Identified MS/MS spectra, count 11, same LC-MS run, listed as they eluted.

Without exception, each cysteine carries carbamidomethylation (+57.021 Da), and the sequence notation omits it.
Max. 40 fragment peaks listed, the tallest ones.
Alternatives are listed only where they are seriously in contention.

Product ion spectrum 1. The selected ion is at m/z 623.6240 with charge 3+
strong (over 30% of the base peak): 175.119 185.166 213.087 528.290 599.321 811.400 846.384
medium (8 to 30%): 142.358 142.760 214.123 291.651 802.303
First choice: MALRDGSDPDPDAPANAR
How sure: good
Calculated mass: 1867.8483 Da; Backbone bonds with an ion: 5 of 17; Measured neutral mass: 1867.850 Da
Peak identities:
175.119 y1
213.087 internal DP
291.651 y6-NH3++
528.290 y5
599.321 y6
811.400 y8
846.384 b8

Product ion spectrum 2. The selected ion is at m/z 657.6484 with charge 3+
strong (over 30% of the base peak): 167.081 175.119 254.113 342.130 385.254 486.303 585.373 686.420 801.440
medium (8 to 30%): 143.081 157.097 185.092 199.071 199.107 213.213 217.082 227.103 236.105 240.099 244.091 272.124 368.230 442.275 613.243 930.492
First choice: AAPSSPEDASEQDTVTPLR
How sure: good
Calculated mass: 1969.9229 Da; Backbone bonds with an ion: 7 of 18; Measured neutral mass: 1969.923 Da
Peak identities:
143.081 b2
157.097 internal PS-CO
167.081 internal PS-H2O
175.119 y1
185.092 internal PS
199.071 internal SE-H2O
199.107 internal TP
217.082 internal SE
227.103 internal PE
244.091 internal QD
254.113 internal PSS-H2O
272.124 internal PSS
342.130 internal PED
368.230 y3-NH3
385.254 y3
486.303 y4
585.373 y5
613.243 internal PSSPED
686.420 y6
801.440 y7

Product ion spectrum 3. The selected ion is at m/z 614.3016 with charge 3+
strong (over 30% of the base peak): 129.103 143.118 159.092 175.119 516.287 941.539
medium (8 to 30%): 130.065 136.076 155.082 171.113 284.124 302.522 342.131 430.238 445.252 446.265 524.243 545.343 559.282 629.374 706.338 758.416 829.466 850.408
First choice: KYDVEAWVPTQDAYR
How sure: good
Calculated mass: 1839.8792 Da; Backbone bonds with an ion: 4 of 14; Measured neutral mass: 1839.883 Da
Peak identities:
136.076 imm(Y)
159.092 imm(W)
175.119 y1
524.243 y4
559.282 y9-H2O++
706.338 b6
850.408 y7

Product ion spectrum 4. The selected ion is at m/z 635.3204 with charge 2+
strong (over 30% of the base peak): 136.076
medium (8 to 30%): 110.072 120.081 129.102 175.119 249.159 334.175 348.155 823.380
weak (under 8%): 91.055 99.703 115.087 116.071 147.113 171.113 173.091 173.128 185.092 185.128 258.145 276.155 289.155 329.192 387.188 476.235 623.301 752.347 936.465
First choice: LGYIAEFAEEK
How sure: firm
Calculated mass: 1268.6289 Da; Backbone bonds with an ion: 8 of 10; Measured neutral mass: 1268.626 Da
Peak identities:
120.081 imm(F)
129.102 y1-H2O
136.076 imm(Y)
147.113 y1
171.113 b2
185.128 internal IA
258.145 y2-H2O
276.155 y2
334.175 b3
348.155 internal AEF
387.188 y3-H2O
476.235 y4
623.301 y5
752.347 y6
823.380 y7
936.465 y8

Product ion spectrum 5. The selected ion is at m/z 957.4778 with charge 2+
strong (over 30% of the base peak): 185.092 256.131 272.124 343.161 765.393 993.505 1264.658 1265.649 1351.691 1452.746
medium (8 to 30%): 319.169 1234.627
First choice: STTATTSGTLLDAEVFSGR
How sure: good
Calculated mass: 1912.9378 Da; Backbone bonds with an ion: 5 of 18; Measured neutral mass: 1912.941 Da
Peak identities:
272.124 b3-H2O
343.161 b4-H2O
765.393 y7
993.505 y9
1264.658 y12
1351.691 y13
1452.746 y14

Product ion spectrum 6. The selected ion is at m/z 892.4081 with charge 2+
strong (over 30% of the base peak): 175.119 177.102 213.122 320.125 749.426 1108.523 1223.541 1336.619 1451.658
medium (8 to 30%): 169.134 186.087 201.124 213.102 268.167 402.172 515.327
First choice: GAGFDIDDEDYAQIVR
How sure: firm
Calculated mass: 1782.8061 Da; Backbone bonds with an ion: 8 of 15; Measured neutral mass: 1782.802 Da
Peak identities:
175.119 y1
186.087 b3
320.125 internal GFD
515.327 y4
749.426 y6
1108.523 y9
1223.541 y10
1336.619 y11
1451.658 y12

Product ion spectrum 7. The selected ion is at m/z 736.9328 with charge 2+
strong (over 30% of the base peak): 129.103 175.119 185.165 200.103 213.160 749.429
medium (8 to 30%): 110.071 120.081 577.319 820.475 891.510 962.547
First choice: VLVAQAAAGLAAYVR
How sure: good
Calculated mass: 1471.8511 Da; Backbone bonds with an ion: 6 of 14; Measured neutral mass: 1471.851 Da
Peak identities:
175.119 y1
185.165 a2
200.103 internal AQ
213.160 b2
749.429 y7
820.475 y8
891.510 y9
962.547 y10

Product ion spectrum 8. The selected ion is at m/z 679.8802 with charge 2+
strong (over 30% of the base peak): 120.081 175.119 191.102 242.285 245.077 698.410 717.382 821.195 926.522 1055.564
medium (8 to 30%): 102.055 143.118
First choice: VRVETLIDELTA
How sure: good
Calculated mass: 1357.7453 Da; Backbone bonds with an ion: 4 of 11; Measured neutral mass: 1357.746 Da
Peak identities:
102.055 imm(E)
191.102 y2
245.077 internal DE
698.410 b6
926.522 b8
1055.564 b9

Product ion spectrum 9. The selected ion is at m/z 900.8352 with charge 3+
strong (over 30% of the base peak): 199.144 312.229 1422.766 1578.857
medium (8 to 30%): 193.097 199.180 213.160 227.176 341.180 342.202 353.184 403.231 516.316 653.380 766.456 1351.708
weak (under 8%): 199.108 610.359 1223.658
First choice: VVILDEPTAALGVAQTEQVLHLVER
How sure: good
Calculated mass: 2699.4858 Da; Backbone bonds with an ion: 10 of 24; Measured neutral mass: 2699.484 Da
Peak identities:
199.108 internal PT
199.144 b2
199.180 internal IL-CO
213.160 internal VI
227.176 internal IL
312.229 b3
341.180 internal PTAA
342.202 internal ILD
403.231 y3
516.316 y4
653.380 y5
766.456 y6
1223.658 y10
1351.708 y11
1422.766 y12
1578.857 b16

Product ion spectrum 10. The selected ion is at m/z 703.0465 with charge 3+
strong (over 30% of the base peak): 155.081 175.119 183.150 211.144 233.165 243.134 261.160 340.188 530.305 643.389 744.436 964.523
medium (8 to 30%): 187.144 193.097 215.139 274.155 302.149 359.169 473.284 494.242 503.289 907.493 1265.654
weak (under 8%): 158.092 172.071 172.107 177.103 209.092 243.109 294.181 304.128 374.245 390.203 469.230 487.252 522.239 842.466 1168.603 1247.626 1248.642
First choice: FIIEPLEPGFGYTIGNALR
How sure: firm
Calculated mass: 2106.1150 Da; Backbone bonds with an ion: 12 of 18; Measured neutral mass: 2106.118 Da
Peak identities:
155.081 internal PG
158.092 y1-NH3
172.071 internal GN
175.119 y1
183.150 internal PL-CO
187.144 internal TI-CO
211.144 internal PL
215.139 internal TI
233.165 a2
243.109 internal GNA
243.134 internal IE
261.160 b2
302.149 internal PGF
340.188 internal IEP
359.169 internal PGFG
374.245 b3
469.230 internal EPLE
473.284 y4
503.289 b4
530.305 y5
643.389 y6
744.436 y7
842.466 b7
907.493 y8
964.523 y9
1168.603 y11
1248.642 y12-NH3
1265.654 y12

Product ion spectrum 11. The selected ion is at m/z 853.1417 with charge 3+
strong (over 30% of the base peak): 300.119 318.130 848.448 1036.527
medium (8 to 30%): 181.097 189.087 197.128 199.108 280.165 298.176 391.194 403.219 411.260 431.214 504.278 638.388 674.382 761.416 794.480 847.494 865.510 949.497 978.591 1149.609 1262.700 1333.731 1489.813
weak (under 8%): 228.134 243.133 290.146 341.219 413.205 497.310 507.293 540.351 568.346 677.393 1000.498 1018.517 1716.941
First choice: STEIPTVLGGLGVAILSTSSGLLTDR
How sure: good
Calculated mass: 2556.4010 Da; Backbone bonds with an ion: 16 of 25; Measured neutral mass: 2556.403 Da
Peak identities:
181.097 internal PT-H2O
189.087 b2
199.108 internal PT
228.134 internal LGG
243.133 internal EI
280.165 internal PTV-H2O
290.146 y2
298.176 internal PTV
300.119 b3-H2O
318.130 b3
341.219 internal LGGL
391.194 y3
403.219 a4
411.260 internal IPTV
413.205 b4-H2O
431.214 b4
504.278 y4
674.382 y6
761.416 y7
848.448 y8
949.497 y9
1018.517 y10-H2O
1036.527 y10
1149.609 y11
1262.700 y12
1333.731 y13
1489.813 y15
1716.941 y18

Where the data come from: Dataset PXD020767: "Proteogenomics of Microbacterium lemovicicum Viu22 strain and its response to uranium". Species sampled: Microbacterium sp. LEw-1055. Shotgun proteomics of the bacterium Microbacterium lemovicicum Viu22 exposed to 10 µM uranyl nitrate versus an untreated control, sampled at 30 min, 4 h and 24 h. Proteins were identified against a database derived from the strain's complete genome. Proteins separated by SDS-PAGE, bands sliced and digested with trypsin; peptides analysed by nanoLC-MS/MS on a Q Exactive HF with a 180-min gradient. Recorded for this sample: strain: Viu22. Enzyme: trypsin. Data acquired on Q Exactive HF.